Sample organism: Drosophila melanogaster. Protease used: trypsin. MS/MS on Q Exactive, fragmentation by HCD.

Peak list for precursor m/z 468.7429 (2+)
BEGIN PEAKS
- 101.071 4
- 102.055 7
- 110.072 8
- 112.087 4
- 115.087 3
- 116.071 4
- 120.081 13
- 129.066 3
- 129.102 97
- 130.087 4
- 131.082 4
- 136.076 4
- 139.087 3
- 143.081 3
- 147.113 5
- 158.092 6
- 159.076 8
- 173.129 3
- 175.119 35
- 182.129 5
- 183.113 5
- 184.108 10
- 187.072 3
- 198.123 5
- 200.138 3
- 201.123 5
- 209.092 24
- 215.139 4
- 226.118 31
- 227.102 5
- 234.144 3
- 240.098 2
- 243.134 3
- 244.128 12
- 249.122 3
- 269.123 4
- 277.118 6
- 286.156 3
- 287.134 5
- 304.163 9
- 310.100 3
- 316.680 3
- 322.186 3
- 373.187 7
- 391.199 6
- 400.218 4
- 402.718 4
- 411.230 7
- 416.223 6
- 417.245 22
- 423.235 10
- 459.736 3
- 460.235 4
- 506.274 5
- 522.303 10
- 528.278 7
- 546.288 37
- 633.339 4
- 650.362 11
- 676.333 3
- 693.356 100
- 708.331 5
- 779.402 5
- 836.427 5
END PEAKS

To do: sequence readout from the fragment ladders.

Converting the precursor at m/z 468.7429 (2+) to neutral mass gives 935.471 Da.

y ladder from the C-terminus, baseline water + proton = 19.018:
y1 175.119: +156.101 = R
y2 304.163: +129.044 = E
y3 417.245: +113.082 = L/I
y4 546.288: +129.043 = E
y5 693.356: +147.068 = F
The last y ion falls 243.12 short of MH+, which corresponds to a gap, perhaps D + K, or R + S

b series, reading in from the N-terminus, initial value a proton (1.007):
b2 244.128: +243.121 = a gap, perhaps D + K, or G + W, or R + S
b3 391.199: +147.071 = F

The steps fix [243.121]FELER, where a mass stands for residues that they leave open. L = Leu or Ile.

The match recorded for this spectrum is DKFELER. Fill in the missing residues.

243.121 Da is DK, whose residues add up to 243.122.
Total: 935.471 Da calculated, 935.471 Da from the precursor.

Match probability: 0.98
Fragment assignments: 175.12: y1, 304.16: y2, 417.25: y3, 546.29: y4, 693.36: y5, 411.23: y6 2+, 244.13: b2, 391.20: b3, 158.09: y1-NH3, 287.13: y2-NH3, 400.22: y3-NH3, 528.28: y4-H2O, 676.33: y5-NH3, 402.72: y6-NH3 2+, 226.12: b2-H2O, 227.10: b2-NH3, 373.19: b3-H2O, 459.74: prec-H2O 2+, 215.14: int EL-CO, 243.13: int EL, 249.12: int FE-CO, 277.12: int FE, 102.06: imm. E, 112.09: imm. R-NH3, 120.08: imm. F, 460.24: prec-H2O 2+ 13C